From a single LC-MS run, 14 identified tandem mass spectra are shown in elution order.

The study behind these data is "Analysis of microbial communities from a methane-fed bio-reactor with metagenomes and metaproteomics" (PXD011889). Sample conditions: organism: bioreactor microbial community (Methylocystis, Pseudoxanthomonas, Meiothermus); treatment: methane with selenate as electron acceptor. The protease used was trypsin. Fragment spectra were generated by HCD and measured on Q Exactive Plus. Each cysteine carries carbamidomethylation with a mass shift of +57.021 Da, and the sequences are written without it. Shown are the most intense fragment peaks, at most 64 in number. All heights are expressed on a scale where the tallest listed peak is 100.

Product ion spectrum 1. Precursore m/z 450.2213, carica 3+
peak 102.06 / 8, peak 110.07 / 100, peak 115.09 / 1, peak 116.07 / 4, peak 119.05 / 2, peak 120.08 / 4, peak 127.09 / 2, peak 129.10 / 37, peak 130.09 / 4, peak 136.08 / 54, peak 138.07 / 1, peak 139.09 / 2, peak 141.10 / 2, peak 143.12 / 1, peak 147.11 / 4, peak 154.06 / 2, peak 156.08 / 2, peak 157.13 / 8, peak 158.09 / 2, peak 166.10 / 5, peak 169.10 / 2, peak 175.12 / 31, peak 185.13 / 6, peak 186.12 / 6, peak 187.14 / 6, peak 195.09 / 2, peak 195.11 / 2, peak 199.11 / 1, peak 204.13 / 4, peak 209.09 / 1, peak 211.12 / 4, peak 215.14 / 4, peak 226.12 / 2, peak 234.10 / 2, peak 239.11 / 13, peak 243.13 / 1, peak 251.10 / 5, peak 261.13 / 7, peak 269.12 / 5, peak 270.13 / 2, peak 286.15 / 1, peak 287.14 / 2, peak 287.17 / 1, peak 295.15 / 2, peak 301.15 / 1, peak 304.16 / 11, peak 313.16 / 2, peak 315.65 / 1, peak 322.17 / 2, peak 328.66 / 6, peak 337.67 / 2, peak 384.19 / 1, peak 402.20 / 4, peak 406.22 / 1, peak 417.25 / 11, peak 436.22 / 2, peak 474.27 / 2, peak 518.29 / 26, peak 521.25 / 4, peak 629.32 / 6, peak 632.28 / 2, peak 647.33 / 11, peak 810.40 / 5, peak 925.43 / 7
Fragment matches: imm. H at 110.07, imm. Y at 136.08, y1 at 175.12, y4 at 518.29, b2 at 239.11, y3 at 417.25, y5 at 647.33, y2 at 304.16, imm. E at 102.06, b5-H2O^2 at 261.13, y7 at 925.43, TI-CO internal at 187.14, GK internal at 186.12, y5-H2O at 629.32, y6 at 810.40, b5-H2O at 521.25, TGKD internal at 402.20, a2 at 211.12, TI internal at 215.14, y1-NH3 at 158.09, y2-NH3 at 287.14, b5^2 at 270.13, TGK internal at 287.17, b4-H2O at 406.22, y2-H2O at 286.15, GKD internal at 301.15, IE internal at 243.13
First choice: HTGKDYETIER
How sure: 99%

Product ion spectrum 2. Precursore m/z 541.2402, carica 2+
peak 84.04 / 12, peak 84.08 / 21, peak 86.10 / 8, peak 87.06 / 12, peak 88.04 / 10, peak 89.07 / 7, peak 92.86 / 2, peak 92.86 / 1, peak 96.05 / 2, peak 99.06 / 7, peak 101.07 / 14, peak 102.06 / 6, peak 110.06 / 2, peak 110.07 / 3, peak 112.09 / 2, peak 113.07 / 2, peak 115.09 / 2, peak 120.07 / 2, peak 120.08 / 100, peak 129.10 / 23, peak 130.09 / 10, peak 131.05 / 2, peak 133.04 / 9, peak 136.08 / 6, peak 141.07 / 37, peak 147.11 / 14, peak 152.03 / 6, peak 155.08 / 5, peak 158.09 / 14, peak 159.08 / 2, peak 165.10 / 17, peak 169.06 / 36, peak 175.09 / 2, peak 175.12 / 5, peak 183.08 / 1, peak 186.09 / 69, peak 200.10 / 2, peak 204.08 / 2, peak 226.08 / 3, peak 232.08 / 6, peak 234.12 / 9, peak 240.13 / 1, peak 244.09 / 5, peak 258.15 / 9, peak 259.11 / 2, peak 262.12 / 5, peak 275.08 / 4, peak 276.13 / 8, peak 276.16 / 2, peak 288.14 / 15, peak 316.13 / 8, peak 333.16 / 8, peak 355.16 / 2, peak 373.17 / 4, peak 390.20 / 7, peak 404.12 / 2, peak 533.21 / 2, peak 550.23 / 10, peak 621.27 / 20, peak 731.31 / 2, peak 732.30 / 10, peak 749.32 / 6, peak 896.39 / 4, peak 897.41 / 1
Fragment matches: imm. F at 120.08, b2 at 186.09, b2-NH3 at 169.06, y1-H2O at 129.10, imm. K-NH3 at 84.08, y5 at 621.27, y1 at 147.11, a2 at 158.09, imm. Q at 101.07, imm. N at 87.06, imm. E-H2O at 84.04, y4 at 550.23, y1-NH3 at 130.09, y6-NH3 at 732.30, NF-CO internal at 234.12, imm. C(cam) at 133.04, y2-H2O at 258.15, b3 at 333.16, b3-NH3 at 316.13, y3 at 390.20, imm. E at 102.06, AC internal at 232.08, y6 at 749.32, NE internal at 244.09, NF internal at 262.12, y3-NH3 at 373.17, y7 at 896.39, CN internal at 275.08, NE-H2O internal at 226.08, y2 at 276.16, y6-H2O at 731.31, AC-CO internal at 204.08, QA internal at 200.10, y4-NH3 at 533.21
First choice: ANFQACNEK
How sure: 99%
Protein match: Uncharacterized protein (LMG27198_02870, A0A9W6LQ94)

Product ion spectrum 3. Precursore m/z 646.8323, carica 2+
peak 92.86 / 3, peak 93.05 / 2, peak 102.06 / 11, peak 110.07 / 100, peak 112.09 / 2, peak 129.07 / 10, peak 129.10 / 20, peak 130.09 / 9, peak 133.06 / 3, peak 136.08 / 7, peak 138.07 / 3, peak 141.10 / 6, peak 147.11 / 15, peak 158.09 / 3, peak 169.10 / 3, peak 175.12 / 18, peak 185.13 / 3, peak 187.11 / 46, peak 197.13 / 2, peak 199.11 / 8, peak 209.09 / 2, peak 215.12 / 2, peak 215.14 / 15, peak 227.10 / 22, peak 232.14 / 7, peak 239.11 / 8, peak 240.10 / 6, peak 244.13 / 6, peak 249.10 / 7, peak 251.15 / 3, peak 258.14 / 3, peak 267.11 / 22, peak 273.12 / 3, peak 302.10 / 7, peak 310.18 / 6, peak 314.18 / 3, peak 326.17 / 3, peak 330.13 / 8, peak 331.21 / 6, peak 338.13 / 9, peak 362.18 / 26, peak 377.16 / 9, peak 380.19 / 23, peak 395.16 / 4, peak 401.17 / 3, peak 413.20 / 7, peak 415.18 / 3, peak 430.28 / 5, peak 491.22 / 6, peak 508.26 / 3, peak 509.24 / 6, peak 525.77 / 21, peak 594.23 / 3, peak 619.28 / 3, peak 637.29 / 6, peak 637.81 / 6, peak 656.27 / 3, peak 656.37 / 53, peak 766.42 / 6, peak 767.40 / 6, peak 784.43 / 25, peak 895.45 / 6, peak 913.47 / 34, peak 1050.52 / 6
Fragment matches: imm. H at 110.07, y6 at 656.37, y8 at 913.47, b3-H2O at 362.18, y7 at 784.43, b3 at 380.19, PE internal at 227.10, HE internal at 267.11, y9^2 at 525.77, y1 at 175.12, a2 at 215.14, a1 at 102.06, HE-CO internal at 239.11, PE-CO internal at 199.11, HE-H2O internal at 249.10, y2 at 232.14, b4-H2O at 491.22, b5 at 637.29, y8-H2O at 895.45, y3 at 331.21, y7-NH3 at 767.40, b4 at 509.24, y7-H2O at 766.42, y4 at 430.28, b5-H2O at 619.28, y1-NH3 at 158.09, IH internal at 251.15, PEV internal at 326.17, y3-NH3 at 314.18, PE-H2O internal at 209.09, imm. R-NH3 at 112.09
First choice: EIHEQPEVVGR
How sure: 99%

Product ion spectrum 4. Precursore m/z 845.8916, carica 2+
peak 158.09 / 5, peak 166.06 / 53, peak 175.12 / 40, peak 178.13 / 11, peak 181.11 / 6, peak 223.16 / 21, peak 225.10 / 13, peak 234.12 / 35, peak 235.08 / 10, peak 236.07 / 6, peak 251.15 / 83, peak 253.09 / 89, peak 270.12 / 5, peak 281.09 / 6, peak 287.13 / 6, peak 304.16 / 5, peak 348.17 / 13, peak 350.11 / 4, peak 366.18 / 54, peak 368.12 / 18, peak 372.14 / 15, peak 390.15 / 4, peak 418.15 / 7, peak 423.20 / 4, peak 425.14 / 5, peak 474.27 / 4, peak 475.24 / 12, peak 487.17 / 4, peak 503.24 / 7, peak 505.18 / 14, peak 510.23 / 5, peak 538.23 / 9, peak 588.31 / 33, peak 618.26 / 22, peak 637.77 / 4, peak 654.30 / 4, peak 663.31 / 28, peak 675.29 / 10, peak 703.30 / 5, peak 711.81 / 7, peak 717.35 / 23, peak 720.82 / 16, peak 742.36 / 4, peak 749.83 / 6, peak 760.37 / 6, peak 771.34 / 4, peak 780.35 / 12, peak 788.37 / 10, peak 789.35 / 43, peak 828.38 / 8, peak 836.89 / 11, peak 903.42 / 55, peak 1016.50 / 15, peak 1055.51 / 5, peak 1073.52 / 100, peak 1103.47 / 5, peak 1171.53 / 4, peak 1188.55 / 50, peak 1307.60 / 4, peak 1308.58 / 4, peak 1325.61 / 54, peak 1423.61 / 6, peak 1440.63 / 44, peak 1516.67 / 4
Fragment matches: y11 at 1073.52, HD internal at 253.09, b2 at 251.15, y9 at 903.42, y13 at 1325.61, b3 at 366.18, y12 at 1188.55, y14 at 1440.63, y15^2 at 789.35, y1 at 175.12, y6 at 588.31, y13^2 at 663.31, y7 at 717.35, b5 at 618.26, a2 at 223.16, DHD internal at 368.12, y14^2 at 720.82, y10 at 1016.50, HDHD internal at 505.18, HD-CO internal at 225.10, b3-H2O at 348.17, y15-H2O^2 at 780.35, a4 at 475.24, precursor-H2O^2 at 836.89, b6 at 675.29, b7 at 788.37, y8-H2O at 828.38, b4 at 503.24, y14-H2O^2 at 711.81, y2-NH3 at 287.13, a7 at 760.37, b15-H2O^2 at 749.83, y14-NH3 at 1423.61, DHDG internal at 425.14, y2 at 304.16, b10 at 1103.47, y1-NH3 at 158.09, y11-H2O at 1055.51, y4 at 474.27, b15 at 1516.67, y12-NH3 at 1171.53, HDH internal at 390.15, y13-H2O^2 at 654.30, b8^2 at 423.20, b13^2 at 637.77, y13-H2O at 1307.60, y13-NH3 at 1308.58
First choice: IHDHDGLGEEGGGIER
How sure: 99%
Protein match: Pyrroloquinoline-quinone synthase (pqqC, A0ABX6EKJ2)

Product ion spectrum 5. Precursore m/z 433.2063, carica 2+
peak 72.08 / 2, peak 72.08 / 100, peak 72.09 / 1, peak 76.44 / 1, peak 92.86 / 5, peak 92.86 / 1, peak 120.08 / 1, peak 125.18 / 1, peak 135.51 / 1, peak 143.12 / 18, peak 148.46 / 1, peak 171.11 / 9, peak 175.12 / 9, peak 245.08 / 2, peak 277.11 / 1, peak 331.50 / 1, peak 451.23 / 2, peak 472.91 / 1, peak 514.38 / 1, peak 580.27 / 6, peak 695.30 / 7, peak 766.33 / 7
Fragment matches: imm. V at 72.08, a2 at 143.12, y1 at 175.12, b2 at 171.11, y5 at 695.30, y6 at 766.33, y4 at 580.27, DE internal at 245.08, y3 at 451.23, imm. F at 120.08
First choice: VADEFER
How sure: 98%

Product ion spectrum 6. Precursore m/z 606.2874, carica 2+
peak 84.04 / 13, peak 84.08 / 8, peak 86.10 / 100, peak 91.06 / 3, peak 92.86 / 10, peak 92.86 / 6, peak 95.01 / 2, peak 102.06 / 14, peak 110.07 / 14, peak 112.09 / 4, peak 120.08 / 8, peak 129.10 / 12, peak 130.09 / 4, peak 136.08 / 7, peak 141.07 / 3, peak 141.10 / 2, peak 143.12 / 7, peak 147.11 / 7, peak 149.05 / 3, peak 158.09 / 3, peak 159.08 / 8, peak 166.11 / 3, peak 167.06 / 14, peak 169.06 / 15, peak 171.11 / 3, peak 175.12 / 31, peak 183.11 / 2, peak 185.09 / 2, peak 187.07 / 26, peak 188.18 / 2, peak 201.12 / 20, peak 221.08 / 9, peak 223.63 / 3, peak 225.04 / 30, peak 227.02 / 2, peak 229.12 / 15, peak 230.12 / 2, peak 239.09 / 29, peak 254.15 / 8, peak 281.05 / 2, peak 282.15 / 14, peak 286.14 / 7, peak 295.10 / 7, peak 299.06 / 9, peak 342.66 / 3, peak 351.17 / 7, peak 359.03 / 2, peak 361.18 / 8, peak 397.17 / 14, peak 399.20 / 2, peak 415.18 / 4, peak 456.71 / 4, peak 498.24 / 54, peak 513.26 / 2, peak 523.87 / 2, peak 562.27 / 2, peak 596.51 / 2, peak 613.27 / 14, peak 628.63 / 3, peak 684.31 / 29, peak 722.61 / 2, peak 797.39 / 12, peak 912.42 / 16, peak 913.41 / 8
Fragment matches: imm. L/I at 86.10, y4 at 498.24, y1 at 175.12, y6 at 684.31, b2 at 187.07, LD-CO internal at 201.12, y8 at 912.42, LD internal at 229.12, b2-H2O at 169.06, b4-H2O at 397.17, a1 at 102.06, b3-H2O at 282.15, imm. H at 110.07, y5 at 613.27, imm. E-H2O at 84.04, y7 at 797.39, y3 at 361.18, a2 at 159.08, GLD internal at 286.14, GL-CO internal at 143.12, imm. R-NH3 at 112.09, b4 at 415.18, y8^2 at 456.71, y1-NH3 at 158.09, GL internal at 171.11, y6^2 at 342.66, y9^2 at 513.26, y7^2 at 399.20
First choice: EGLDIADHGER
How sure: 99%
Protein match: Ammonium transporter (amtB, A0A9W6LRR1)

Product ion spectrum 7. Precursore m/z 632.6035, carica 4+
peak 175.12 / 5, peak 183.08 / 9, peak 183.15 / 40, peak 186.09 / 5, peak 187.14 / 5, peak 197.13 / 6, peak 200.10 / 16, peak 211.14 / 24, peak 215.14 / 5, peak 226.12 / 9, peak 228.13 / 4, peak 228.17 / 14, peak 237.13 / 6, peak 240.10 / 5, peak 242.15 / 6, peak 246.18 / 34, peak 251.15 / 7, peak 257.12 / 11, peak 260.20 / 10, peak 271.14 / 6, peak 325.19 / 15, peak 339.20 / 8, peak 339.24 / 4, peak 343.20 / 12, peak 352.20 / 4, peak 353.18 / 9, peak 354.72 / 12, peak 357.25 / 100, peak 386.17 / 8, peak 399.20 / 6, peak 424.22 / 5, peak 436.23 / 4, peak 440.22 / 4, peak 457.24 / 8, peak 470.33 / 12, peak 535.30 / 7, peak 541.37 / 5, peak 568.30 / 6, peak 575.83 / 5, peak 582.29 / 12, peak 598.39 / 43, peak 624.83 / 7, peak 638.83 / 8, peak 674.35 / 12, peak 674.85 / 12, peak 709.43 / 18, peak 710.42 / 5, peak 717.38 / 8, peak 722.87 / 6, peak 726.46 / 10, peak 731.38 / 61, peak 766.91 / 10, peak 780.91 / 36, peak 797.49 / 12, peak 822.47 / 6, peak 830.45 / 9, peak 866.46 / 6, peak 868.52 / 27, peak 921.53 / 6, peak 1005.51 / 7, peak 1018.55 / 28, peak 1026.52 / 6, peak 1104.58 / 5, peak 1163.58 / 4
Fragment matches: y3 at 357.25, b14^2 at 731.38, y6 at 598.39, b15^2 at 780.91, y9 at 868.52, b2-NH3 at 211.14, y7-NH3 at 709.43, AQ internal at 200.10, b3-H2O at 325.19, b2 at 228.17, y8 at 797.49, b13^2+i at 674.85, y4 at 470.33, b3 at 343.20, b13^2 at 674.35, b11^2 at 582.29, AQG internal at 257.12, y7 at 726.46, y2 at 260.20, b16^2 at 830.45, b4 at 457.24, b12^2 at 638.83, GALP internal at 339.20, HL internal at 251.15, VAA internal at 242.15, b10 at 1026.52, AAQ internal at 271.14, b14-NH3^2 at 722.87, VH internal at 237.13, GQ internal at 186.09, y5 at 541.37, y3-H2O at 339.24, QV internal at 228.13, b4-NH3 at 440.22, HLAN internal at 436.23, b11 at 1163.58
First choice: VKDNPTSGQVHLANVVAAQGALPIK
How sure: 99%
Protein match: Heme-binding protein (LMG27198_13450, A0A9W6GSN7)

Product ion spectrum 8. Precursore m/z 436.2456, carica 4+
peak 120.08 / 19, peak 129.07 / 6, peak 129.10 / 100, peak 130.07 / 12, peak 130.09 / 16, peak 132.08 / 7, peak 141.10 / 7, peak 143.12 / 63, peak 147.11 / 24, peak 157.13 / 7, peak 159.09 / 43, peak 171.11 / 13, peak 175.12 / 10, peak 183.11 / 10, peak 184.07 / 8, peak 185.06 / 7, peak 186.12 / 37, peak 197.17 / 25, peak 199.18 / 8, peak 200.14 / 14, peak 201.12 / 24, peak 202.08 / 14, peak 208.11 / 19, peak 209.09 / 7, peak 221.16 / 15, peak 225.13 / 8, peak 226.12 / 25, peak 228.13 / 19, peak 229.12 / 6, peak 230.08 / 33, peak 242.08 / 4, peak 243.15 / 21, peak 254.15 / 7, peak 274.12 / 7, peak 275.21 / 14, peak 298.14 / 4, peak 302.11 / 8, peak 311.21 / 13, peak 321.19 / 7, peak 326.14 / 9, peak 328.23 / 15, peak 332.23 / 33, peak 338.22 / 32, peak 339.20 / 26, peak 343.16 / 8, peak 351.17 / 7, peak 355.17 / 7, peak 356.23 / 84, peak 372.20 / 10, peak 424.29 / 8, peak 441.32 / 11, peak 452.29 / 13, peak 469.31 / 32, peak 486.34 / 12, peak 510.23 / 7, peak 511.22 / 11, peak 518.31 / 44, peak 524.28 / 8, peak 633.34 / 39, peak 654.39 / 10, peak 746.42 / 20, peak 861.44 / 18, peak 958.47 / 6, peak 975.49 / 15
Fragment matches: y1-H2O at 129.10, b3 at 356.23, GL-CO internal at 143.12, y4 at 518.31, imm. W at 159.09, y5 at 633.34, GK internal at 186.12, ND internal at 230.08, y3 at 332.23, b4 at 469.31, b3-H2O at 338.22, b3-NH3 at 339.20, b2-NH3 at 226.12, y1 at 147.11, DI-CO internal at 201.12, b2 at 243.15, y6 at 746.42, NI internal at 228.13, y7 at 861.44, y1-NH3 at 130.09, a3 at 328.23, y8 at 975.49, ND-CO internal at 202.08, NI-CO internal at 200.14, y2 at 275.21, GL internal at 171.11, b4-NH3 at 452.29, a4 at 441.32, WGK internal at 372.20, b6 at 654.39, DW internal at 302.11, LND internal at 343.16, b2-H2O at 225.13, DW-CO internal at 274.12, y8-NH3 at 958.47, DI internal at 229.12
First choice: KNIIQGLNDIDWGKK
How sure: 99%

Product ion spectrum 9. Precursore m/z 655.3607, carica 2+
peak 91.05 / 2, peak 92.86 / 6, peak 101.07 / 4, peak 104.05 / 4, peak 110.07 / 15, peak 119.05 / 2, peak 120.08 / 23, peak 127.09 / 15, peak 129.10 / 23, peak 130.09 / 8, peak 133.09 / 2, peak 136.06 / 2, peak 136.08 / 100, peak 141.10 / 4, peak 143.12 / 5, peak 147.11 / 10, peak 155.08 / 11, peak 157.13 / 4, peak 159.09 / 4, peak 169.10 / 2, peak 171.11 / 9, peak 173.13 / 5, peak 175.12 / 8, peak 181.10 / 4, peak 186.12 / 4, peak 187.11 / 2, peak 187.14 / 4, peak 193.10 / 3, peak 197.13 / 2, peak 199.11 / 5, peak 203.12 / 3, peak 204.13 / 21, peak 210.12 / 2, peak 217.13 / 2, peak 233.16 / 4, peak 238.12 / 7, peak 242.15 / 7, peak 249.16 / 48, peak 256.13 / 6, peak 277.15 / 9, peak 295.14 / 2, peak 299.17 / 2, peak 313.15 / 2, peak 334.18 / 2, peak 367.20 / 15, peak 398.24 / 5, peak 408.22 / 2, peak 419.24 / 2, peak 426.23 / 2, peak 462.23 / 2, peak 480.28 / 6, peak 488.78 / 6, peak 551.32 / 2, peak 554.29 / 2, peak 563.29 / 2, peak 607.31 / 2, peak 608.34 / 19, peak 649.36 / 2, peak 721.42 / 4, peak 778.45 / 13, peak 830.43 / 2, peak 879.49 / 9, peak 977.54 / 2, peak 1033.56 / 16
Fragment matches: imm. Y at 136.08, a2 at 249.16, y1-H2O at 129.10, y2 at 204.13, y6 at 608.34, y11 at 1033.56, y3 at 367.20, GP-CO internal at 127.09, y8 at 778.45, GP internal at 155.08, y1 at 147.11, b2 at 277.15, y9 at 879.49, GI internal at 171.11, y1-NH3 at 130.09, GPT-H2O internal at 238.12, IGA internal at 242.15, GPT internal at 256.13, y4 at 480.28, y10^2 at 488.78, PT internal at 199.11, GI-CO internal at 143.12, PT-H2O internal at 181.10, y7 at 721.42, y2-H2O at 186.12, GPTG internal at 313.15, b3 at 334.18, GIGA internal at 299.17, PTGIG internal at 426.23, b9 at 830.43, y5 at 551.32, y2-NH3 at 187.11
First choice: LYGPTGIGALYGK
How sure: 99%
Protein match: Cysteine desulfurase (csd, A0A9W6GUH4)

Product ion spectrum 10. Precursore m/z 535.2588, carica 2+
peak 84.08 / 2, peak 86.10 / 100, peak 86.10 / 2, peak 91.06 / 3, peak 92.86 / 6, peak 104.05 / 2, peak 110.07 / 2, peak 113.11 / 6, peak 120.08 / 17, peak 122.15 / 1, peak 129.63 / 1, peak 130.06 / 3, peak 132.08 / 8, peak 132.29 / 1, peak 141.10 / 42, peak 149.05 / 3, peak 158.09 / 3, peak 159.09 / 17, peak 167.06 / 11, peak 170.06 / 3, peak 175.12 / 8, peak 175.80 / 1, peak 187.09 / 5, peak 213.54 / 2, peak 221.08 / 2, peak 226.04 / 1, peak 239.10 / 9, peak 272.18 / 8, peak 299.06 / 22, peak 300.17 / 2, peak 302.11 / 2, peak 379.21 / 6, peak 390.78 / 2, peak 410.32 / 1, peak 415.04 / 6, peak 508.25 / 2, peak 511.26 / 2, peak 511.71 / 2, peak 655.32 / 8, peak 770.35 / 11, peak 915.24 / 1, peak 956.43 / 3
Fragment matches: imm. L/I at 86.10, imm. W at 159.09, imm. F at 120.08, y6 at 770.35, y5 at 655.32, a2 at 272.18, y1 at 175.12, y3 at 379.21, y7 at 956.43, y1-NH3 at 158.09, b2 at 300.17, WD internal at 302.11, y4 at 508.25
First choice: IWDFEGFR
How sure: 99%
Protein match: Serine hydroxymethyltransferase (glyA, A0A3G8M4P7)

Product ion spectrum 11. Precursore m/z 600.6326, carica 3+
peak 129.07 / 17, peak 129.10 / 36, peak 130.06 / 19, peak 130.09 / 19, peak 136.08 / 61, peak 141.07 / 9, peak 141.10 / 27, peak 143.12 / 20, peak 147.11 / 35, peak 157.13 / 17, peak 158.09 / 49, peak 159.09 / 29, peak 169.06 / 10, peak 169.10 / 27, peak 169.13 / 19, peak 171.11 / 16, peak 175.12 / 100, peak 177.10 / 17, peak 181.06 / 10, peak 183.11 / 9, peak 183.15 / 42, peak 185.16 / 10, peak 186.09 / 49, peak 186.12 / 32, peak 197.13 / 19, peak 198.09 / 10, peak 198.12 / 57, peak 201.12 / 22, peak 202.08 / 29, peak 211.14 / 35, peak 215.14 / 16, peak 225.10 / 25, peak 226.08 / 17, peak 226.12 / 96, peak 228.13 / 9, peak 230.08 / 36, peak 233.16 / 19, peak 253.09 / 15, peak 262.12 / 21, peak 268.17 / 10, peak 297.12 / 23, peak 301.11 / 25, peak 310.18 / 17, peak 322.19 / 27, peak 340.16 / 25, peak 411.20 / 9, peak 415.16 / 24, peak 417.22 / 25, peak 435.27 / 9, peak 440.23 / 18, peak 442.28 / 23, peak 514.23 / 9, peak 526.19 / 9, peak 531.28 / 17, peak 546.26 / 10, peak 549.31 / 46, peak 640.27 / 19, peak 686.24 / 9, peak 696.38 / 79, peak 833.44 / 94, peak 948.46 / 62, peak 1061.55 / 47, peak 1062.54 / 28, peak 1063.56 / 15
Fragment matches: y1 at 175.12, b2 at 226.12, y6 at 833.44, y5 at 696.38, y7 at 948.46, a2 at 198.12, y1-NH3 at 158.09, NA internal at 186.09, y8 at 1061.55, y4 at 549.31, DN internal at 230.08, DN-CO internal at 202.08, y2 at 322.19, DH-CO internal at 225.10, NAD internal at 301.11, y6^2 at 417.22, b3 at 340.16, NADN internal at 415.16, FN internal at 262.12, b6 at 640.27, y8^2 at 531.28, DH internal at 253.09, y3 at 435.27, NL internal at 228.13, b4 at 411.20
First choice: PQNADNVLDHFNLFR
How sure: 99%
Protein match: Nitrogenase molybdenum-iron protein beta chain (nifK, A0A9W6GW08)

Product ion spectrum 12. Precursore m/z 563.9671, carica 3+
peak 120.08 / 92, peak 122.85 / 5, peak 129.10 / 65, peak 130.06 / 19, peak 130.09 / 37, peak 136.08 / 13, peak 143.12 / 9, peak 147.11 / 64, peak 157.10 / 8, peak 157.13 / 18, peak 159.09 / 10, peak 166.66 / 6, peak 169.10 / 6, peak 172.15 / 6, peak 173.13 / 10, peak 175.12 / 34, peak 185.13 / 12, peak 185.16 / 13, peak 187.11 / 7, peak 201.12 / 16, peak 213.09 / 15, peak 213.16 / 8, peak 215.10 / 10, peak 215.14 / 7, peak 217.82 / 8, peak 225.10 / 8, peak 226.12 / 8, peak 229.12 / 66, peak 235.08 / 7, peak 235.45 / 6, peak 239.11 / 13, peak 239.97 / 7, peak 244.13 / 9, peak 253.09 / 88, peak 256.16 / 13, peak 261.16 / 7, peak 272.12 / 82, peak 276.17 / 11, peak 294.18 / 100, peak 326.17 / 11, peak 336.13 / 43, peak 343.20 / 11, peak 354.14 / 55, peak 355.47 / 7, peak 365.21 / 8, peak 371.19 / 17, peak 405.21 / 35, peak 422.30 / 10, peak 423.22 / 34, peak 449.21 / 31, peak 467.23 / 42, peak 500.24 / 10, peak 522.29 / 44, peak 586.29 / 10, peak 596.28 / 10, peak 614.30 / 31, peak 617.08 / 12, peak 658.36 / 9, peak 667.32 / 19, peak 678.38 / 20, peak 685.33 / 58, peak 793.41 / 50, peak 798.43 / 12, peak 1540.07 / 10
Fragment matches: y2 at 294.18, imm. F at 120.08, b2 at 253.09, VDG internal at 272.12, VE internal at 229.12, y1-H2O at 129.10, y1 at 147.11, b6 at 685.33, b3 at 354.14, y7 at 793.41, y4 at 522.29, b3-H2O at 336.13, b4 at 467.23, y1-NH3 at 130.09, y3-H2O at 405.21, y3 at 423.22, b5 at 614.30, b4-H2O at 449.21, y6 at 678.38, b6-H2O at 667.32, AL-CO internal at 157.13, VDGV internal at 371.19, VE-CO internal at 201.12, GVV internal at 256.16, LV-CO internal at 185.16, HT internal at 239.11, AL internal at 185.13, b7 at 798.43, y2-H2O at 276.17, VD internal at 215.10, b5-H2O at 596.28, GV internal at 157.10, LV internal at 213.16, a2 at 225.10, LF internal at 261.16, TL internal at 215.14, b2-H2O at 235.08, VD-CO internal at 187.11
First choice: DHTLFALVDGVVEFK
How sure: 99%
Protein match: Large ribosomal subunit protein bL27 (rpmA, A0A3G8M652)

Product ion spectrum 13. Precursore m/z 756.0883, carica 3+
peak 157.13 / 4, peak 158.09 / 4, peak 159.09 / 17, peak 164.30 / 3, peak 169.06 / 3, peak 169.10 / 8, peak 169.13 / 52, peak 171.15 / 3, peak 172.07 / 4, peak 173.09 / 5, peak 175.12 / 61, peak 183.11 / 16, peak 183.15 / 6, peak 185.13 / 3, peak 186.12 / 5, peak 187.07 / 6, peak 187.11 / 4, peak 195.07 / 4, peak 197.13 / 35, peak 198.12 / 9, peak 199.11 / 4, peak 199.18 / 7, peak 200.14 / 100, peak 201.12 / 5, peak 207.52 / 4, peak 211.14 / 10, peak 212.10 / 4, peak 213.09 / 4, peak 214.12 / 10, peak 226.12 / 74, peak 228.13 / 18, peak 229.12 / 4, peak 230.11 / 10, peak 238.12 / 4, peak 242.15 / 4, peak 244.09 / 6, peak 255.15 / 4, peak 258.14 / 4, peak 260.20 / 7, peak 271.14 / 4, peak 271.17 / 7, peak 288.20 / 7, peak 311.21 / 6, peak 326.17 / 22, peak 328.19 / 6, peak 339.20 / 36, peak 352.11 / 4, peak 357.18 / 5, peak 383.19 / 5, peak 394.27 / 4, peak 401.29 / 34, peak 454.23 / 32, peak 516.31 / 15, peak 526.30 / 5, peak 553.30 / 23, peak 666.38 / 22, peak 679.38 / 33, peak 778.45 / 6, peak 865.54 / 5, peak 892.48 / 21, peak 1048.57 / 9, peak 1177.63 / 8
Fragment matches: a2 at 200.14, y1 at 175.12, IPQ internal at 339.20, y3 at 401.29, y5 at 679.38, PQID internal at 454.23, PQIDV internal at 553.30, PVE internal at 326.17, PQIDVL internal at 666.38, y7 at 892.48, b2 at 228.13, y4 at 516.31, y9 at 1048.57, y2-NH3 at 271.17, y2 at 288.20, IDV internal at 328.19, y6 at 778.45, QID internal at 357.18, y1-NH3 at 158.09
First choice: NIPQIDVLPVEGVNVYDIIR
How sure: 99%
Protein match: Large ribosomal subunit protein uL4 (rplD, A0A9W6GXE9)

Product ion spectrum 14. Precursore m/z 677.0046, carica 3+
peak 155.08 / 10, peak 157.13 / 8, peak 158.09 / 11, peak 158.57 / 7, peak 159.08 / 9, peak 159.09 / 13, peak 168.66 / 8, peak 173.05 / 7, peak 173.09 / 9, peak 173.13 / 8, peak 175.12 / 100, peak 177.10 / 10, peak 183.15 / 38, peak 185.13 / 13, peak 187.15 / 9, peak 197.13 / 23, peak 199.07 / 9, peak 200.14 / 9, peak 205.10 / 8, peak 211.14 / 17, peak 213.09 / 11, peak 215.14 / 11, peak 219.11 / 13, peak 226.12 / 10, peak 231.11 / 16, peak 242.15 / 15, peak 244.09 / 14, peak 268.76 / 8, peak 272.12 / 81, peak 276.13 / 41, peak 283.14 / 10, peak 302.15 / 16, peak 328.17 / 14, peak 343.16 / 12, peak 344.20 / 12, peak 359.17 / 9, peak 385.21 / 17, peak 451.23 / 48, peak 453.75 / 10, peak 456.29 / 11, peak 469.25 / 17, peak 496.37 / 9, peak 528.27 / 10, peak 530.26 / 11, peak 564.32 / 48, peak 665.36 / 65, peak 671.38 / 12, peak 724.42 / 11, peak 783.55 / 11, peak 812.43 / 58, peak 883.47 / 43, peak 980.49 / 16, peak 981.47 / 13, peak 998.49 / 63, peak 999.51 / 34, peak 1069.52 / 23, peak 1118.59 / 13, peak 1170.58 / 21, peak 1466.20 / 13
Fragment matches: y1 at 175.12, b3 at 272.12, y5 at 665.36, y8 at 998.49, y6 at 812.43, y4 at 564.32, y3 at 451.23, y7 at 883.47, AGF internal at 276.13, y9 at 1069.52, TL-H2O internal at 197.13, y10 at 1170.58, b4 at 385.21, y8-H2O at 980.49, IAG internal at 242.15, FA internal at 219.11, y8-NH3 at 981.47, IA internal at 185.13, y1-NH3 at 158.09, TL internal at 215.14, GF-CO internal at 177.10, AT-H2O internal at 155.08, y3^2 at 226.12, TL-CO internal at 187.15, AT internal at 173.09, GF internal at 205.10, IA-CO internal at 157.13, b2 at 173.05
First choice: GDVIAGFAGATADAFTLFER
How sure: 99%